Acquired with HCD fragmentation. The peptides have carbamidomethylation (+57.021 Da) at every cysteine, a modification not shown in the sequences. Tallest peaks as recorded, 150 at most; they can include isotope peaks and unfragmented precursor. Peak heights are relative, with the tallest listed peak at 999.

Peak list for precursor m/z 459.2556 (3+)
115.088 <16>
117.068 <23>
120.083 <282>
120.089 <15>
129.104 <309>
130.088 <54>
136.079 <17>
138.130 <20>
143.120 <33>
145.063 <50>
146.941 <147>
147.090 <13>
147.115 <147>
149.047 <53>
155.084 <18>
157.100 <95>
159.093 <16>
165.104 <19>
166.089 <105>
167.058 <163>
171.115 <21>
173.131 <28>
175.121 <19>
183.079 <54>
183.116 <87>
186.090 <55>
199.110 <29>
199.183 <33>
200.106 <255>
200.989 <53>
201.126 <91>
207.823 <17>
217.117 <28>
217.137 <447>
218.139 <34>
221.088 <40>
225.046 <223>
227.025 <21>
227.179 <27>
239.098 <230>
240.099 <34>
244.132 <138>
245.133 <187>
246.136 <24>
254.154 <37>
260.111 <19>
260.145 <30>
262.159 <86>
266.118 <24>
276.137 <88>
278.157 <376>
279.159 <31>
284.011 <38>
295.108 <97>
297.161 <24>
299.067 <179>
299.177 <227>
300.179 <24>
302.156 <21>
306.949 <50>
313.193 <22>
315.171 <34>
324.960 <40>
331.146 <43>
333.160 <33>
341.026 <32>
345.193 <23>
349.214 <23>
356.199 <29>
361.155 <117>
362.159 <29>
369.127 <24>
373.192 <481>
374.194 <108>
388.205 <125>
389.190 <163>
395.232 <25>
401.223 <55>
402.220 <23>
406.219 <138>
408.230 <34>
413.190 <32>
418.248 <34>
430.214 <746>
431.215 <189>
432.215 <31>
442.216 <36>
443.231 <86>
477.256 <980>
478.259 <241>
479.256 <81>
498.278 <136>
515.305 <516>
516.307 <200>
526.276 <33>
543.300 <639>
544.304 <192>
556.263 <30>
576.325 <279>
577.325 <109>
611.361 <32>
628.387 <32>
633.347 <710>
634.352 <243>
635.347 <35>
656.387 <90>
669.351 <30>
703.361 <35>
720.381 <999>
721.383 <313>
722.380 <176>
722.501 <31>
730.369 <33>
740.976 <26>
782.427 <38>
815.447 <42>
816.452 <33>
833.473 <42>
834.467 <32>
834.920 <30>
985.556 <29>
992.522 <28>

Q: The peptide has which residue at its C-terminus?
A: K = lysine.

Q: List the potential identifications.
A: PFQGLLSGVAQMK
P(correct): 99%

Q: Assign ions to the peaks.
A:
- int. SG-CO, 117.07
- F immonium, 120.08
- y1-H2O, 129.10
- y1-NH3, 130.09
- int. GL-CO, 143.12
- int. SG, 145.06
- y1, 147.12
- int. GV, 157.10
- int. GL, 171.12
- int. LS-CO, 173.13
- int. LS-H2O, 183.12
- int. QG, 186.09
- int. LL-CO, 199.18
- int. AQ, 200.11
- int. LS, 201.13
- a2, 217.14
- a2 isotope, 218.14
- int. LL, 227.18
- int. SGV, 244.13
- b2, 245.13
- b2 isotope, 246.14
- int. QM, 260.11
- y2-H2O, 260.15
- int. FQ, 276.14
- y2, 278.16
- y2 isotope, 279.16
- int. QGL, 299.18
- int. QGL isotope, 300.18
- int. SGVA, 315.17
- int. AQM, 331.15
- int. FQG, 333.16
- int. GVAQ, 356.20
- b3, 373.19
- b3 isotope, 374.19
- y3-H2O, 388.21
- y3-NH3, 389.19
- a4, 402.22
- y3, 406.22
- y8-H2O++, 408.23
- b4-NH3, 413.19
- b4, 430.21
- b4 isotope, 431.22
- b4 2nd isotope, 432.22
- y4, 477.26
- y4 isotope, 478.26
- a5, 515.31
- a5 isotope, 516.31
- b5-NH3, 526.28
- b5, 543.30
- b5 isotope, 544.30
- y5, 576.33
- y5 isotope, 577.33
- a6, 628.39
- y6, 633.35
- y6 isotope, 634.35
- b6, 656.39
- y7-NH3, 703.36
- y7, 720.38
- y7 isotope, 721.38
- b8-H2O, 782.43
- y8, 833.47
- y10-H2O, 985.56

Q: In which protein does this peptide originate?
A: EKC/KEOPS complex subunit GON7 (GON7, Q9BXV9), residues 29 to 41.

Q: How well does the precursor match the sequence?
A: Since the calculated m/z is 459.2516, the error works out to +8.7 ppm.

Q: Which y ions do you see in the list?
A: y1, y2, y3, y4, y5, y6, y7 and y8.

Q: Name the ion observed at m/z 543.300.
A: Peak at m/z 543.300, assigned b5: the first 5 residues (PFQGL), charge 1+.